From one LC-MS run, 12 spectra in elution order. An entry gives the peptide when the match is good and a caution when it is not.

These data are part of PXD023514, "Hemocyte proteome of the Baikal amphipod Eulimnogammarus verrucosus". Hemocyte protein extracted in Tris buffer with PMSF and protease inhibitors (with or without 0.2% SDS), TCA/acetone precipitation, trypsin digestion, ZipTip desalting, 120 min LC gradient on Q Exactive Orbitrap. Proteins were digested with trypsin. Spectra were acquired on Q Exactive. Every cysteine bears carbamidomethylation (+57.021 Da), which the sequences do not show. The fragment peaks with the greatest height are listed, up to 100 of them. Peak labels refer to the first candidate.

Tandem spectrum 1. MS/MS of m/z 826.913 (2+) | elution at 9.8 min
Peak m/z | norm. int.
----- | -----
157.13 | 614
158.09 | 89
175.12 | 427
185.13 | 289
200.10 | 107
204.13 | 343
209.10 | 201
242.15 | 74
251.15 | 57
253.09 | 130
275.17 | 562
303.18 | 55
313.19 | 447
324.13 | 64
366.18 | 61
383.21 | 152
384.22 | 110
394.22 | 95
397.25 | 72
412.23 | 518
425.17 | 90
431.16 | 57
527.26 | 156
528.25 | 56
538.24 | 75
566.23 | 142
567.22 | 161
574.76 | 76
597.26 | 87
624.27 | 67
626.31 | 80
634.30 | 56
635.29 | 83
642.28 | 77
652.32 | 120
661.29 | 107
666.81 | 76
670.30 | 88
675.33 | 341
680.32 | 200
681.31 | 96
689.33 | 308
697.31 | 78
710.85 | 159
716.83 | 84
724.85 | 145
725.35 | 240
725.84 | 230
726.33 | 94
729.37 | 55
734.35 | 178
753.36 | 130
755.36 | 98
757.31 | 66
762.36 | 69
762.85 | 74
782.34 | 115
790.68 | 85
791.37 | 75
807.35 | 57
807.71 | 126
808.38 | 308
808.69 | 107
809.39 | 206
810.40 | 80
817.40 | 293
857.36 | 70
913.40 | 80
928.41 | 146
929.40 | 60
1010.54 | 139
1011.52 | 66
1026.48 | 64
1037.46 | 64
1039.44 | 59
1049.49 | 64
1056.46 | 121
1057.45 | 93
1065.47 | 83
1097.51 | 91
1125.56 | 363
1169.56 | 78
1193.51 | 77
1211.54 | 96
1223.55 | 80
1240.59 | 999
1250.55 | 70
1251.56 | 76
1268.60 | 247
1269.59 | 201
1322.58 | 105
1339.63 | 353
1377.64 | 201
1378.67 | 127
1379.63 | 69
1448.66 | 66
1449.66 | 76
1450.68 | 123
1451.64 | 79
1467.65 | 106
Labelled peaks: y2+ +GK (204.13); y3+ +A (275.17); y4+ +H (412.23); y5+ +D (527.26); y12+ (1268.60); y13+ +A (1339.63); y14++ +Q (734.35); b2+ +AI (185.13); b3+ +Q (313.19); b4+ +A (384.22); b11+ (1125.56); b12+ +D (1240.59); b13+ +H (1377.64); b13++ (689.33); b14++ +A (724.85); b15++ +G (753.36); y4-H2O+ (394.22); y14-H2O++ (725.35); y14-NH3++ (725.84); b12-NH3+ (1223.55); b13-H2O++ (680.32); a2+ (157.13); parent-H2O++ (817.40); int(QA) (200.10); int(HA) (209.10); int(IQ) (242.15); int(DH) (253.09); int(DHA) (324.13)
Proposed sequence: AIQAGNGIRDEDHAGK at M+1
Probability correct: 0.99

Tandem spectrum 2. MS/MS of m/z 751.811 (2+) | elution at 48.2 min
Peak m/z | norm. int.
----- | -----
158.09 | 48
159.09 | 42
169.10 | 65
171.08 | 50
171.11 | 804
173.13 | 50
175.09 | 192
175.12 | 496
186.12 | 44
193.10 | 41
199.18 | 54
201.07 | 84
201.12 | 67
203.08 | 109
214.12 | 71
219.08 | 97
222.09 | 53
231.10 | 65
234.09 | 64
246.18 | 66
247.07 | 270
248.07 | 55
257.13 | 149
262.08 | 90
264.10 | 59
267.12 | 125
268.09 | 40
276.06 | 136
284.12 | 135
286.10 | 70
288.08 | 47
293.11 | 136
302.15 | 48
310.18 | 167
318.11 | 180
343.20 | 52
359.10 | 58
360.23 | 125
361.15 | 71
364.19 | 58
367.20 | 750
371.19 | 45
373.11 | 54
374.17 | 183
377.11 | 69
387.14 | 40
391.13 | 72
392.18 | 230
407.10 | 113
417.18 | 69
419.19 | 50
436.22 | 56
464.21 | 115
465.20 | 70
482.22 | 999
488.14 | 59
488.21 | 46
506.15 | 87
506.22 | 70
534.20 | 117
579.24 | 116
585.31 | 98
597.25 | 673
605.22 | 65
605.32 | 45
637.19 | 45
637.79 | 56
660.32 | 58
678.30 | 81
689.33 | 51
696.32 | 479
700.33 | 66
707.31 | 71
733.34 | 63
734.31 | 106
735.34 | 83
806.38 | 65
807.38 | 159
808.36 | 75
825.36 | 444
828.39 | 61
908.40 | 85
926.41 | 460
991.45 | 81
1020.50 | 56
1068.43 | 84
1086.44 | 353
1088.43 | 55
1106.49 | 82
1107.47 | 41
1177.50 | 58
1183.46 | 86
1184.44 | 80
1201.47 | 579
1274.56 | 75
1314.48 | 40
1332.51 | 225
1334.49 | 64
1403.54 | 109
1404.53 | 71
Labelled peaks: y2+ +YK (310.18); y3+ +G (367.20); y4+ +N[Deamidated] (482.22); y5+ +D (597.25); y6+ +V (696.32); y7+ +E (825.36); y8+ +T (926.41); y9+ +C (1086.44); y10+ +D (1201.47); y11+ +M (1332.51); y12+ +A (1403.54); b2+ +VA (171.11); b3+ +M (302.15); b4+ +D (417.18); y4-H2O+ (464.21); y4-NH3+ (465.20); y5-H2O+ (579.24); y6-H2O+ (678.30); y8-H2O+ (908.40); y9-H2O+ (1068.43); y10-H2O+ (1183.46); y10-NH3+ (1184.44); int(AM-CO) (175.09); int(AM) (203.08); int(MD-CO) (219.08); int(TE) (231.10); int(CT-CO) (234.09); int(MD) (247.07); int(DC-CO) (248.07); int(CT) (262.08); int(DC) (276.06); int(DN[Deamidated]G) (288.08); int(AMD) (318.11); int(DCT-H2O) (359.10); int(CTE-H2O) (373.11); int(DCT) (377.11); int(CTE) (391.13); int(MDC) (407.10); int(DCTE) (506.15)
Proposed sequence: VAMDCTEVDN[Deamidated]GYK
Probability correct: 0.99

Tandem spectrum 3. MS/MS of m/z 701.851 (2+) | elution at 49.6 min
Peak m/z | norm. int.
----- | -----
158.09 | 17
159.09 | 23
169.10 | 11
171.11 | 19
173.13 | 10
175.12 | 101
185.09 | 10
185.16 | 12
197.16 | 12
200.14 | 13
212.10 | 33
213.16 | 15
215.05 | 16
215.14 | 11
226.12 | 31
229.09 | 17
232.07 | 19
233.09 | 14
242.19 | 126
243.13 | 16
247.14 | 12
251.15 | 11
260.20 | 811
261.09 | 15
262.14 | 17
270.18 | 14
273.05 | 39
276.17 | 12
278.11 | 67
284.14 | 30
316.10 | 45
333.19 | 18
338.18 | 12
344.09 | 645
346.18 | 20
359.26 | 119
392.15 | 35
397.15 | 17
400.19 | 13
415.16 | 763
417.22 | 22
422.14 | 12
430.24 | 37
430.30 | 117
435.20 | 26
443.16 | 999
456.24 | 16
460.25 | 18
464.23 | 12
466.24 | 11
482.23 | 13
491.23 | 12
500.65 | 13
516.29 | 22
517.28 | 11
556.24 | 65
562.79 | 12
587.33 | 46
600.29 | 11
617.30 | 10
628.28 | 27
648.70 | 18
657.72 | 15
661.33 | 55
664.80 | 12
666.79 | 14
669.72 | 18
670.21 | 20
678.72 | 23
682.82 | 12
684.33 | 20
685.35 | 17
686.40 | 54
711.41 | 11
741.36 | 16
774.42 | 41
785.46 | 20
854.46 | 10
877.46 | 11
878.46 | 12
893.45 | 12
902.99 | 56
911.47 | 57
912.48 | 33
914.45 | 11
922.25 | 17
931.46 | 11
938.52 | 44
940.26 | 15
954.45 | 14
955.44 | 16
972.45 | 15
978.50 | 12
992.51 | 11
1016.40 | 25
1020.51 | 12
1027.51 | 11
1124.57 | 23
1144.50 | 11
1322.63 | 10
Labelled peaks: y2+ +WK (333.19); y3+ +P (430.24); y4+ +S (517.28); y6+ +SG (661.33); y7+ +I (774.42); y8+ +H (911.47); y8++ (456.24); y10+ +NV (1124.57); y10++ (562.79); b2+ +YN (278.11); b3+ +N (392.15); b4+ +V (491.23); b5+ +H (628.28); b6+ +I (741.36); b9+ +SGS (972.45); y8-H2O+ (893.45); y9-H2O+ (992.51); b2-NH3+ (261.09); b9-H2O+ (954.45); a5+ (600.29); imm W (159.09); b9-H2O+ isotope (955.44)
Proposed sequence: YNNVHISGSPWK at M+1
Probability correct: 0.90

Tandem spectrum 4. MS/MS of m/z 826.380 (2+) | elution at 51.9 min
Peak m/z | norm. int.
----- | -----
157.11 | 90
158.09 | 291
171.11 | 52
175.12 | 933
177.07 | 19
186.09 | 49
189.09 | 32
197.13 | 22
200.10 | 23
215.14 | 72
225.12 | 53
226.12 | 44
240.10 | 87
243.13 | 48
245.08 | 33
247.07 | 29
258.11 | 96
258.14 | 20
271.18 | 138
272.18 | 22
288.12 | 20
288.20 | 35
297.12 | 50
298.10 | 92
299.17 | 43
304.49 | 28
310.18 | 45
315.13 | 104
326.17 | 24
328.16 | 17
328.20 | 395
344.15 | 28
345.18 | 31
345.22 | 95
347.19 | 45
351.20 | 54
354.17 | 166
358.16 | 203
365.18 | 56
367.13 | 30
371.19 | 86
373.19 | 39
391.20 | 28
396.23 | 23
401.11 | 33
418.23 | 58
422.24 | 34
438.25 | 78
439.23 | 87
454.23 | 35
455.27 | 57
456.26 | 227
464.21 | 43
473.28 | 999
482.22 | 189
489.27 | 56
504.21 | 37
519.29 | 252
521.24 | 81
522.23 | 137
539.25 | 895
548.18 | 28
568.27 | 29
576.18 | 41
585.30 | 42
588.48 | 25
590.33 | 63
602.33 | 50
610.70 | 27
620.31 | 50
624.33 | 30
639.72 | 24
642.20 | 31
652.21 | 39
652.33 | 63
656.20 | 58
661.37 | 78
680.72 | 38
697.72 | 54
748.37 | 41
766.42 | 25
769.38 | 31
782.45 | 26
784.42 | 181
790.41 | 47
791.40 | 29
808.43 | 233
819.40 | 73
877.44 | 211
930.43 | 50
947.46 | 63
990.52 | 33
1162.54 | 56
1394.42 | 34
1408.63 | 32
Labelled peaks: y3+ +AEK (347.19); y4+ +A (418.23); y5+ +A (489.27); y6+ +M (620.31); y7+ +Q (748.37); y8+ +A (819.40); y9+ +Q (947.46); y11+ +SQ (1162.54); y13+ +DM (1408.63); b2+ +IE (243.13); b3+ +D (358.16); y2-H2O+ (258.14); y9-NH3+ (930.43); b2-H2O+ (225.12); a2+ (215.14)
Proposed sequence: IEDMSQQAQMAAAEK at M+1
Probability correct: 0.90

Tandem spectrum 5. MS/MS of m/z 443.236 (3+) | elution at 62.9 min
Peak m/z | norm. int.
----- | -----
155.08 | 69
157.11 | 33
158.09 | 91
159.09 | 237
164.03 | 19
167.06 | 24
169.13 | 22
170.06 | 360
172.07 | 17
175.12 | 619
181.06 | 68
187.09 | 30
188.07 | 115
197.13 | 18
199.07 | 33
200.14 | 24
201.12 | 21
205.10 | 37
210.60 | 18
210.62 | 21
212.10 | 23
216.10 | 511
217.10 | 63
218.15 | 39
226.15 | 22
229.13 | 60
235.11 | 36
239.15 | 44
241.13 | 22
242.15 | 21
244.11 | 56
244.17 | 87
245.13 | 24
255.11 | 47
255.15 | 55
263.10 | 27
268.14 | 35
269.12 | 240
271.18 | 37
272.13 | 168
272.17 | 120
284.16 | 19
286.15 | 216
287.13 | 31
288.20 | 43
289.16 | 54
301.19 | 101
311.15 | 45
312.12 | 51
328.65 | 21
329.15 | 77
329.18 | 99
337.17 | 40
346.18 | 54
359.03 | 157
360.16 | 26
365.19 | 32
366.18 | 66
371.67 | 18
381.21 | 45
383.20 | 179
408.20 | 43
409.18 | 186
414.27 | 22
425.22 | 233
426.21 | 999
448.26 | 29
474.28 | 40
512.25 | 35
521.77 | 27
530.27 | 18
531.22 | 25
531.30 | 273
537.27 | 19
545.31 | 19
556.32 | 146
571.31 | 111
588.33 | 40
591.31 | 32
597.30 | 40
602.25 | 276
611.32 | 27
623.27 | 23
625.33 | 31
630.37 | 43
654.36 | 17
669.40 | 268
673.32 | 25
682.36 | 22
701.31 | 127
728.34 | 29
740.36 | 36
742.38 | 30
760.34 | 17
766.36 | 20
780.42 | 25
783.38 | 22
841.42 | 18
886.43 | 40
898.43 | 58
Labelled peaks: y2+ +PK (244.17); y3+ +G (301.19); y4+ +L (414.27); y5+ +M (545.31); y8+ +PED (886.43); y9++ +R (521.77); y10++ +V (571.31); b2+ +WV (286.15); b6+ (783.38); y2-H2O+ (226.15); y3-NH3+ (284.16); b2-H2O+ (268.14); b3-NH3+ (425.22); b6-NH3+ (766.36); imm W (159.09)
Proposed sequence: WVRPEDMLGPK
Probability correct: 0.80

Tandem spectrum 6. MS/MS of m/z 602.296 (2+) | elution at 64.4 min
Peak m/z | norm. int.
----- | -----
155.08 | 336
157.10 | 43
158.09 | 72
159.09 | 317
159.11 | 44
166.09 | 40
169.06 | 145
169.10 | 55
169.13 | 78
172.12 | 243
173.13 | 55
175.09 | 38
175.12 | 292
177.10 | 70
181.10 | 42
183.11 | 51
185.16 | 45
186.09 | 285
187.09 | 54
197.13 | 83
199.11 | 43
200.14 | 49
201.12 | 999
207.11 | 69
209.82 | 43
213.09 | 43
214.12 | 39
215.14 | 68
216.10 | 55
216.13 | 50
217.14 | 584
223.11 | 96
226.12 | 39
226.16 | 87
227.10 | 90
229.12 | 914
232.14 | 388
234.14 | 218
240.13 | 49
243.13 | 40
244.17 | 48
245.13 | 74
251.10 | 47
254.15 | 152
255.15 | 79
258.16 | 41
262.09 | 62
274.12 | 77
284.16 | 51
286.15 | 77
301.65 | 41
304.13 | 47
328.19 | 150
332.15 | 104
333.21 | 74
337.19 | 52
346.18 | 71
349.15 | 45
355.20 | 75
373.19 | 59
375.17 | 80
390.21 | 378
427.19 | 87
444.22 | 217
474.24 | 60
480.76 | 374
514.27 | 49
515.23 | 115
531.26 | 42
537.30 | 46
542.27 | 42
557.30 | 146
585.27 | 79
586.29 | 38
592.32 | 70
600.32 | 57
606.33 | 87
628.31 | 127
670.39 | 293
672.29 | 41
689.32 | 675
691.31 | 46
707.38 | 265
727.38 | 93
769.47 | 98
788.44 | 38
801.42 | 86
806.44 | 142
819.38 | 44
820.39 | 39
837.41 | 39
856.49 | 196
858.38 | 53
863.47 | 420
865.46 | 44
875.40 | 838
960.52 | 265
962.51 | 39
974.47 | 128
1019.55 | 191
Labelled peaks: y1+ +R (175.12); y3+ +SQ (390.21); y5++ +PD (301.65); y6+ +S (689.32); y7+ +W (875.40); y8+ +V (974.47); b2+ +DL (229.12); b3+ +V (328.19); b4+ +W (514.27); y1-NH3+ (158.09); y2-NH3+ (286.15); y3-NH3+ (373.19); a2+ (201.12); imm W (159.09)
Proposed sequence: DLVWSPDSQR at M+1
Probability correct: 0.99

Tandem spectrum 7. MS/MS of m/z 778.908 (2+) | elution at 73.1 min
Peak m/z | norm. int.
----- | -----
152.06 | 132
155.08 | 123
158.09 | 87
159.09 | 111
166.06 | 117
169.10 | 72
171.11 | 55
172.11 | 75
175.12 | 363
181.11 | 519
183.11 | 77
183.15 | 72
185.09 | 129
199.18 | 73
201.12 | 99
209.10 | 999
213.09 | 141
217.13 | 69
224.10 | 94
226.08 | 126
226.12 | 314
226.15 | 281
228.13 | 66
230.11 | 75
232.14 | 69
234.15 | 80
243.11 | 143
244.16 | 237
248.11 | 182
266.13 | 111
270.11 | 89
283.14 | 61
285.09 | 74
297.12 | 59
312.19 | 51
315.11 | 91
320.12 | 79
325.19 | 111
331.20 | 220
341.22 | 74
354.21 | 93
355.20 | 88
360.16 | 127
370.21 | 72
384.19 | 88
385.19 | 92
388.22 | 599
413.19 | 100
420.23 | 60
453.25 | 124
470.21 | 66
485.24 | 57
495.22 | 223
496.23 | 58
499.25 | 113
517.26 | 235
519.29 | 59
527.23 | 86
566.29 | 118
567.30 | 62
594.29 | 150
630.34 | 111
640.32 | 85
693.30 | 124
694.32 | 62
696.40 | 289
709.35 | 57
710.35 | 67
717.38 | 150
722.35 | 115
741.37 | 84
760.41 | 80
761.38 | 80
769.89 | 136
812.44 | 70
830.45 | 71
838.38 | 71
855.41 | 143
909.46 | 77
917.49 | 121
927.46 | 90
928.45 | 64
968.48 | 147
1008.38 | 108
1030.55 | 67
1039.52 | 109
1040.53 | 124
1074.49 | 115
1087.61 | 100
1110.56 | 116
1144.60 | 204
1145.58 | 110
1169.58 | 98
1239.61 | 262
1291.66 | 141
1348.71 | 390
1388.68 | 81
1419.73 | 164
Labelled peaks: y2+ +SK (234.15); y3+ +P (331.20); y4+ +G (388.22); y5+ +E (517.26); y6+ +I (630.34); y7+ +S (717.38); y8+ +L (830.45); y9+ +S (917.49); y11+ +GL (1087.61); y14+ +GFG (1348.71); y15+ +A (1419.73); b2+ +HA (209.10); b3+ +G (266.13); b4+ +F (413.19); b5+ +G (470.21); b6+ +G (527.23); b7+ +L (640.32); b10+ +SLS (927.46); b12+ +IE (1169.58); y4-H2O+ (370.21); y5-H2O+ (499.25); y8-H2O+ (812.44); b3-H2O+ (248.11); b8-H2O+ (709.35); b10-H2O+ (909.46); a2+ (181.11); parent-H2O++ (769.89); int(GGL) (228.13)
Proposed sequence: HAGFGGLSLSIEGPSK
Probability correct: 0.99

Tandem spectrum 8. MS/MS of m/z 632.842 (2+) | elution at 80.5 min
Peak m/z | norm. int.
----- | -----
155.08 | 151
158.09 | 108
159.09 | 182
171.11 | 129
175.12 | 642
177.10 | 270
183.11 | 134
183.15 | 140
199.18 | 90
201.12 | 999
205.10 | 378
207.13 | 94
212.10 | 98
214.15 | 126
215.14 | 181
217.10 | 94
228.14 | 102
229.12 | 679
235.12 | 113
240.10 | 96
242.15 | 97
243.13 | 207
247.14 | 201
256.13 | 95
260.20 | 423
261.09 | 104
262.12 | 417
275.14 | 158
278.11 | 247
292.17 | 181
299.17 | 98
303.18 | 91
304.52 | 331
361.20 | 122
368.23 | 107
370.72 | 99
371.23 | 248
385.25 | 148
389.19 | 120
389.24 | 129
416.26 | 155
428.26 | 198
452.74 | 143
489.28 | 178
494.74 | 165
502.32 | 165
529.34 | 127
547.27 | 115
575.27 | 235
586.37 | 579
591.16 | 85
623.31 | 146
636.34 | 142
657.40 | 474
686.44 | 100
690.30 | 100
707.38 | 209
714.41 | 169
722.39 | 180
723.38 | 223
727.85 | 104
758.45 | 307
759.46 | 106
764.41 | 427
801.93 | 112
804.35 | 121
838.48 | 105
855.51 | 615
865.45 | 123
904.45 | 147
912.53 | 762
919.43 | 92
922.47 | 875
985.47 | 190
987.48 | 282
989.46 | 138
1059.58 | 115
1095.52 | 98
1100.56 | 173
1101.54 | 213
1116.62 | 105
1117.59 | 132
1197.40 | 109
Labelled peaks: y1+ +R (175.12); y4+ +SQV (489.28); y5+ +F (636.34); y6+ +A (707.38); y7+ +G (764.41); y8+ +T (865.45); y9+ +G (922.47); b2+ +DL (229.12); y1-NH3+ (158.09); y9-H2O+ (904.45); y9-H2O++ (452.74); a2+ (201.12)
Proposed sequence: DLLGTGAFSQVR at M+1
Probability correct: 0.99

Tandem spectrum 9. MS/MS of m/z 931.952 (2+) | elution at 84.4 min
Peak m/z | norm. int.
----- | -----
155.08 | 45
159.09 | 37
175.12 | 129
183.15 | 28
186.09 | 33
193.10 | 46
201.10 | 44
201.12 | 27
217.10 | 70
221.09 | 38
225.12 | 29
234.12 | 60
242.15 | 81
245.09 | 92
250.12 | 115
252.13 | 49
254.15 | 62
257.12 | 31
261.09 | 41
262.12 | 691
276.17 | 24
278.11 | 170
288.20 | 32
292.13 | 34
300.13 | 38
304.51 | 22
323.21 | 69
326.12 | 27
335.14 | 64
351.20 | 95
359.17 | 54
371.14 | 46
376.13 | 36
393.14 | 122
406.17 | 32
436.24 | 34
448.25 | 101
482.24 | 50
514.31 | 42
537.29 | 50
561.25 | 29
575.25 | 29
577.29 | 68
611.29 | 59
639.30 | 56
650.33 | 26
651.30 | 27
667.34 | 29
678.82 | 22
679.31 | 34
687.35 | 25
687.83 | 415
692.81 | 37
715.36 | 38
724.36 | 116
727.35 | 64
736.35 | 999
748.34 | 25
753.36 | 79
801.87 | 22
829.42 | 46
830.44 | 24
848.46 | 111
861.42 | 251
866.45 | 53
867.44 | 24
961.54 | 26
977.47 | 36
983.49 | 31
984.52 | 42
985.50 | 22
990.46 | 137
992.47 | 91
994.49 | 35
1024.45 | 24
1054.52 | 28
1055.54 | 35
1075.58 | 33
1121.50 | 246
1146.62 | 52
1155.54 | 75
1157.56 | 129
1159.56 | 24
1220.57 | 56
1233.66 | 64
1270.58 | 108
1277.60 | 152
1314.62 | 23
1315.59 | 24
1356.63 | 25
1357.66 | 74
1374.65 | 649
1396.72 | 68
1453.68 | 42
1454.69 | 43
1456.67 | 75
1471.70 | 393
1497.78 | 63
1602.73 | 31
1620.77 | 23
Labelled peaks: y1+ +R (175.12); y2+ +T (276.17); y4+ +TA (448.25); y5+ +E (577.29); y6+ +F (724.36); y7+ +H (861.42); y8+ +E (990.46); y9+ +M (1121.50); y9++ (561.25); y10+ +V (1220.57); y11+ +G (1277.60); y11++ (639.30); y12+ +P (1374.65); y12++ (687.83); b2+ +FN (262.12); y12-H2O+ (1356.63); y12-H2O++ (678.82); y12-NH3++ (679.31); b2-NH3+ (245.09); a2+ (234.12); int(PGV) (254.15)
Proposed sequence: FNLP[Oxidation]PGVMEHFETATR at M+1
Probability correct: 0.99

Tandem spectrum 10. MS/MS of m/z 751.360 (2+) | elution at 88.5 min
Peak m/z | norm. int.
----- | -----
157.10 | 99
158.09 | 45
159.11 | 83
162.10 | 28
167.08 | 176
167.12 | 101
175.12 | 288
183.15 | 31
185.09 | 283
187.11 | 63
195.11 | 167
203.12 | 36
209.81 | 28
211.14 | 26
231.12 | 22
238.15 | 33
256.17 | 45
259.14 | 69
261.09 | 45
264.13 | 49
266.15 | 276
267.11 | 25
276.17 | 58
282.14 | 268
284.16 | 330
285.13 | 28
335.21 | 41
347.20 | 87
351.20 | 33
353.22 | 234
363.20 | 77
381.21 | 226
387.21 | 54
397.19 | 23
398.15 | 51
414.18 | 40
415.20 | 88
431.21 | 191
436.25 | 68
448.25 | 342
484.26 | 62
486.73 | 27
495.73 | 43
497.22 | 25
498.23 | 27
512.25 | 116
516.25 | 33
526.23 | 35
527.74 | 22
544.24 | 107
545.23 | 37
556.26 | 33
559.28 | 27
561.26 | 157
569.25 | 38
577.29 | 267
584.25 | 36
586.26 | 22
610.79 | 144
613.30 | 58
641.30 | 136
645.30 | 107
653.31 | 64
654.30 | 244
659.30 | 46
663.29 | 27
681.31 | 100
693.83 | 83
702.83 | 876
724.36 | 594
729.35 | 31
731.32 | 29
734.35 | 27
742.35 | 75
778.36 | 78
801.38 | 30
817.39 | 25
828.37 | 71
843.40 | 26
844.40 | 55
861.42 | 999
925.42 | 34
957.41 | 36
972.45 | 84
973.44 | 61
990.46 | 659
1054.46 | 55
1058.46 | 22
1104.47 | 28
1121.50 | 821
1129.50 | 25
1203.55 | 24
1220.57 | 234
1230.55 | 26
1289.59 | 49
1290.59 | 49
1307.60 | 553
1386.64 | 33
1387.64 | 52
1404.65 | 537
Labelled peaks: y1+ +R (175.12); y2+ +T (276.17); y3+ +A (347.20); y4+ +T (448.25); y5+ +E (577.29); y6+ +F (724.36); y7+ +H (861.42); y7++ (431.21); y8+ +E (990.46); y8++ (495.73); y9+ +M (1121.50); y9++ (561.26); y10+ +V (1220.57); y10++ (610.79); y11+ +S (1307.60); y11++ (654.30); y12+ +P (1404.65); y12++ (702.83); b2+ +PP (195.11); b3+ +S (282.14); b4+ +V (381.21); b5+ +M (512.25); b6+ +E (641.30); b7+ +H (778.36); b8+ +F (925.42); b9+ +E (1054.46); b9++ (527.74); y1-NH3+ (158.09); y2-NH3+ (259.14); y5-H2O+ (559.28); y7-H2O+ (843.40); y7-NH3+ (844.40); y8-H2O+ (972.45); y8-NH3+ (973.44); y8-H2O++ (486.73); y9-NH3+ (1104.47); y10-NH3+ (1203.55); y11-H2O+ (1289.59); y11-H2O++ (645.30); y12-H2O+ (1386.64); y12-NH3+ (1387.64); y12-H2O++ (693.83); b3-H2O+ (264.13); b4-H2O+ (363.20); b10-H2O++ (569.25); a2+ (167.12); a4+ (353.22); a5+ (484.26); a6+ (613.30); parent-H2O++ (742.35); int(PS-CO) (157.10); int(SV-CO) (159.11); int(PS-H2O) (167.08); int(PS) (185.09); int(SV) (187.11); int(VM-CO) (203.12); int(VM) (231.12); int(ME) (261.09); int(PSV-H2O) (266.15); int(EH) (267.11); int(PSV) (284.16); int(HF) (285.13); int(MEH) (398.15); int(EHF) (414.18); int(PSVM) (415.20); int(VMEH) (497.22); int(PSVME) (544.24); int(PSVMEH) (681.31); y11-H2O+ isotope (1290.59)
Proposed sequence: PPSVMEHFETATR
Probability correct: 0.99

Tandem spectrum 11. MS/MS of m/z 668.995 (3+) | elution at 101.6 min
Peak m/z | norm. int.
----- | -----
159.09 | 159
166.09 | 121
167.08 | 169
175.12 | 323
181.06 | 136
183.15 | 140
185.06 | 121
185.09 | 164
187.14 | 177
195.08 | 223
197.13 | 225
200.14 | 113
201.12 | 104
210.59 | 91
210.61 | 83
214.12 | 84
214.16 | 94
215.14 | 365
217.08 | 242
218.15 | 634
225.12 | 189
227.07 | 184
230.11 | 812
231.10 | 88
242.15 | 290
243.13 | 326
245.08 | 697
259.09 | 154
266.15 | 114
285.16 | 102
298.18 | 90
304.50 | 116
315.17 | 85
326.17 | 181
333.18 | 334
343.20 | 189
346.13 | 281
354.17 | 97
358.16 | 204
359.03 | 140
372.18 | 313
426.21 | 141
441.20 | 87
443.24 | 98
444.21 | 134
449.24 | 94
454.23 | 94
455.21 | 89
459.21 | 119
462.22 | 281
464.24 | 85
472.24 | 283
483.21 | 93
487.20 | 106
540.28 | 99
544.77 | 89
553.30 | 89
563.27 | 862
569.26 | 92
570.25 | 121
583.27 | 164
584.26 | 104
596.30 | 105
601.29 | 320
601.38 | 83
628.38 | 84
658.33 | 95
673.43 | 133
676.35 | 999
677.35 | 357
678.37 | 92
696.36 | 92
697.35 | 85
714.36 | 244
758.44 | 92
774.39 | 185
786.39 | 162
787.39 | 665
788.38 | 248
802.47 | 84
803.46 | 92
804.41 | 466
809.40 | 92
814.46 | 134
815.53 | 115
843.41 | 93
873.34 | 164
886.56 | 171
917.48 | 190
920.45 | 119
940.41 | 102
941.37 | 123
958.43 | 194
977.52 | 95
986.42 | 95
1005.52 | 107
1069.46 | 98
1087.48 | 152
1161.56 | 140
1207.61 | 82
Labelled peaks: y2+ +AK (218.15); y3+ +D (333.18); y4+ +E (462.22); y5+ +T (563.27); y6+ +L (676.35); y7+ +Q (804.41); y8+ +L (917.48); y10+ +DE (1161.56); b2+ +TQ (230.11); b3+ +I (343.20); b4+ +E (472.24); b5+ +E (601.29); b6+ +L (714.36); b7+ +E (843.41); b8+ +D (958.43); b9+ +E (1087.48); y2-H2O+ (200.14); y2-NH3+ (201.12); y3-H2O+ (315.17); y4-H2O+ (444.21); y6-H2O+ (658.33); y7-H2O+ (786.39); y7-NH3+ (787.39); b3-NH3+ (326.17); b4-H2O+ (454.23); b4-NH3+ (455.21); b5-H2O+ (583.27); b5-NH3+ (584.26); b6-H2O+ (696.36); b6-NH3+ (697.35); b9-H2O+ (1069.46); int(LT-CO) (187.14); int(LT-H2O) (197.13); int(QI-CO) (214.16); int(LT) (215.14); int(ED-CO) (217.08); int(IE-H2O) (225.12); int(ED-H2O) (227.07); int(TE) (231.10); int(QI) (242.15); int(IE) (243.13); int(ED) (245.08); int(EE) (259.09); int(TED) (346.13); int(IEE-H2O) (354.17); int(LED) (358.16); int(IEE) (372.18); int(LTED) (459.21); int(ELED) (487.20)
Proposed sequence: TQIEELEDELQLTEDAK at M+1
Probability correct: 0.99

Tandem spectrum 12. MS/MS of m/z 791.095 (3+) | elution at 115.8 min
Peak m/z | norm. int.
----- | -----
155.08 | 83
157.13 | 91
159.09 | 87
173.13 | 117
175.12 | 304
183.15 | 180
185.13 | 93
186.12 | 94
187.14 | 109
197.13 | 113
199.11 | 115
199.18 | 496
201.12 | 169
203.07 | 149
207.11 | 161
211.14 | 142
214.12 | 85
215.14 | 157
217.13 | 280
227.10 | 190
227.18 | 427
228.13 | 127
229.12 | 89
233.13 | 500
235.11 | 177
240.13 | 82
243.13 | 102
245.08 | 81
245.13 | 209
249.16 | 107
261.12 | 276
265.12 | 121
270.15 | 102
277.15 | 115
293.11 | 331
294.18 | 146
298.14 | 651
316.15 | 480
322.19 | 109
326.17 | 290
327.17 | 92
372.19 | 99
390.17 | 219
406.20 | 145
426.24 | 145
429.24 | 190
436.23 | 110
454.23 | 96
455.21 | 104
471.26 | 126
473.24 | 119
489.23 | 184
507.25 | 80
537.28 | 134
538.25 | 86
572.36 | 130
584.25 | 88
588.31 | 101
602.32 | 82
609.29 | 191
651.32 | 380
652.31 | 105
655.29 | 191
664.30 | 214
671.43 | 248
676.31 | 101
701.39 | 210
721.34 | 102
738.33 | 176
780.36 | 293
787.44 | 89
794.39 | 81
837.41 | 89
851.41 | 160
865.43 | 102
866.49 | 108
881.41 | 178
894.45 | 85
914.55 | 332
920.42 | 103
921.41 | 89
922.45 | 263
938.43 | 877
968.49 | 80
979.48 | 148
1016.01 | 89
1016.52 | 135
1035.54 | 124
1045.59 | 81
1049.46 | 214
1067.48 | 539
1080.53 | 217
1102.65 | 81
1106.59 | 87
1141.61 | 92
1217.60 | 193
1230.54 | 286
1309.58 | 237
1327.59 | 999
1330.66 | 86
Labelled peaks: y1+ +R (175.12); y5+ (588.31); y6+ +L (701.39); y8+ +YD (979.48); y9+ +T (1080.53); y10+ +H (1217.60); y11+ +L (1330.66); y14++ +DVE (837.41); y17++ +PFL (1016.01); b2+ +LI (227.18); a2+ (199.18); y17++ isotope (1016.52)
Proposed sequence: LILPFLDVELHTYDLGIENR at M+1
Probability correct: 0.90